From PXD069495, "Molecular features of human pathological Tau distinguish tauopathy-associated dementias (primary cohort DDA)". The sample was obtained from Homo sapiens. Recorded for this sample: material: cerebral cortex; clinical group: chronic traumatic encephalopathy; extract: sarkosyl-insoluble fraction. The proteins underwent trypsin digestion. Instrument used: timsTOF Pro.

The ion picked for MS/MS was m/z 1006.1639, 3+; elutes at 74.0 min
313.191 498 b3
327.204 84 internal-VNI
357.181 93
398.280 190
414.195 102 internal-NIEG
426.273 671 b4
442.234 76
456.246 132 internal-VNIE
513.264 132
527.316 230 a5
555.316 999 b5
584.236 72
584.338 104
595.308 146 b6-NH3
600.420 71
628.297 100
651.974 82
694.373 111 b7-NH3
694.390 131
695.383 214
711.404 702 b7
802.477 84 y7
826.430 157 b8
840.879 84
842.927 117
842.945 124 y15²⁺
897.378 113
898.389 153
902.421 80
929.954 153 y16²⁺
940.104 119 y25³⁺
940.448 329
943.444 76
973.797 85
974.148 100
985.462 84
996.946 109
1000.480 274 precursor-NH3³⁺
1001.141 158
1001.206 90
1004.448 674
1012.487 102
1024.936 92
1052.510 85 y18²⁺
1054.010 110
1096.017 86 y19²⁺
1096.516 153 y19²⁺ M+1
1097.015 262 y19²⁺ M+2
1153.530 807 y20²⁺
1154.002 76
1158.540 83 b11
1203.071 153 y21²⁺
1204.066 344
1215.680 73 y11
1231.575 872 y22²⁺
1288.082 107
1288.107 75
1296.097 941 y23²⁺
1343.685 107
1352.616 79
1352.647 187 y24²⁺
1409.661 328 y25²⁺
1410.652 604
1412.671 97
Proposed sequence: VVNIEGVDSNMC[Propionamide]C[Propionamide]GTHVSNLSDLQVIK
Est. probability: 90%
Monoisotopic mass: 3015.4464 Da
Mass error: +7.8 ppm
Backbone bonds with an ion: 12 of 26
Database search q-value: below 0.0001
Organism: Homo sapiens
Measured neutral mass: 3015.470 Da